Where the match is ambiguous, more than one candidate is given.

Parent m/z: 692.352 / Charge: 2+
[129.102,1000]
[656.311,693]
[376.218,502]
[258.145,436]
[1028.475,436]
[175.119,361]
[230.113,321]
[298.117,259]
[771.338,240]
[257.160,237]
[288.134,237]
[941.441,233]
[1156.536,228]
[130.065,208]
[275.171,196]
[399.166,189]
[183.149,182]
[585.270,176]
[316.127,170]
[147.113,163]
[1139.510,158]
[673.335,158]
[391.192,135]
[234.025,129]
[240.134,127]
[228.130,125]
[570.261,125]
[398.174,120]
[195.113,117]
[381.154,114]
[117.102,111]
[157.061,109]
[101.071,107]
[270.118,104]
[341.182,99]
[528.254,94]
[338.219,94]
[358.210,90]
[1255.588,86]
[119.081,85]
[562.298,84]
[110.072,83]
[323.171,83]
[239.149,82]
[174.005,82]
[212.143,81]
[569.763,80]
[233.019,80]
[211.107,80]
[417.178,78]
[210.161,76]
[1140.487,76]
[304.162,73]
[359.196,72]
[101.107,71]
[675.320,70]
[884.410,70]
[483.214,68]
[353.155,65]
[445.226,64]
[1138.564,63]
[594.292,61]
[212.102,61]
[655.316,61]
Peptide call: KVQSGLDAGHSER, almost certain, 99%
Theoretical neutral mass: 1382.6902 Da
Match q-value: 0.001
Measured neutral mass: 1382.689 Da
Termini: one end was not made by the enzyme
Order not shown by the fragments: none
Marked peaks:
656.311 → y6
258.145 → int(SGL)
1028.475 → y10
175.119 → y1
771.338 → y7
941.441 → y9
1156.536 → y11
585.270 → y5
1139.510 → y11-NH3
391.192 → y3
240.134 → int(SGL-H2O)
570.261 → y11-NH3²⁺
381.154 → int(DAGH)
101.071 → Q immonium
528.254 → y4
338.219 → b3-H2O
1255.588 → y12
110.072 → H immonium
569.763 → y11-H2O²⁺
210.161 → b2-H2O
304.162 → y2
101.107 → a1
884.410 → y8
353.155 → int(AGHS)

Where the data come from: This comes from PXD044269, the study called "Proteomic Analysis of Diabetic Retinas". The analysed material came from Mus musculus. Sample conditions: strain: C57BL/6J; material: retina; extract: global proteome (no glycan enrichment). Proteolysis: trypsin. Spectra were acquired by HCD fragmentation; the instrument was LTQ Orbitrap Velos.